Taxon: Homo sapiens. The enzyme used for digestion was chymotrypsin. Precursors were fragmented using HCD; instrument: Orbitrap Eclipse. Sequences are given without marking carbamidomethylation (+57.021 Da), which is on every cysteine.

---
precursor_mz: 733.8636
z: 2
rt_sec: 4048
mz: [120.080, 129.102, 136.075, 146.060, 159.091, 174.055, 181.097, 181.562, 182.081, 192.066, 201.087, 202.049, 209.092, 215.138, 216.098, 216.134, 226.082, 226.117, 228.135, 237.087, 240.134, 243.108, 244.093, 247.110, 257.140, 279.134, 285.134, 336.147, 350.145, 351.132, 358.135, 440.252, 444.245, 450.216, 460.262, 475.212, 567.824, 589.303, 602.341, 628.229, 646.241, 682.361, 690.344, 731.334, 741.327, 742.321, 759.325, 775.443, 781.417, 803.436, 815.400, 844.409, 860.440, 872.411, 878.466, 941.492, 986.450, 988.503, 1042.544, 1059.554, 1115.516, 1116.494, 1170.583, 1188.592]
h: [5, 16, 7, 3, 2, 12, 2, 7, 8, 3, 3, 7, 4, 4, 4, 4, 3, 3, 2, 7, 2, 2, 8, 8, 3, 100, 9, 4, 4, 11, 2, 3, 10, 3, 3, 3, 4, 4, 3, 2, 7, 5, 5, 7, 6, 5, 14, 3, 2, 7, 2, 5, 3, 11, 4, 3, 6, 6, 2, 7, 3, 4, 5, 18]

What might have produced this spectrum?
SKLMETLGQAEPY 0.99

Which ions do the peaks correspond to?
182.081 y1; 279.134 y2; 216.134 b2; 460.262 b4; 589.303 b5; 690.344 b6; 803.436 b7; 860.440 b8; 988.503 b9; 1059.554 b10; 1188.592 b11; 1042.544 b10-NH3; 1170.583 b11-H2O; 201.087 AE internal; 215.138 TL internal; 136.075 immonium Y

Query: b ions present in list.
b2, b4, b5, b6, b7, b8, b9, b10 and b11.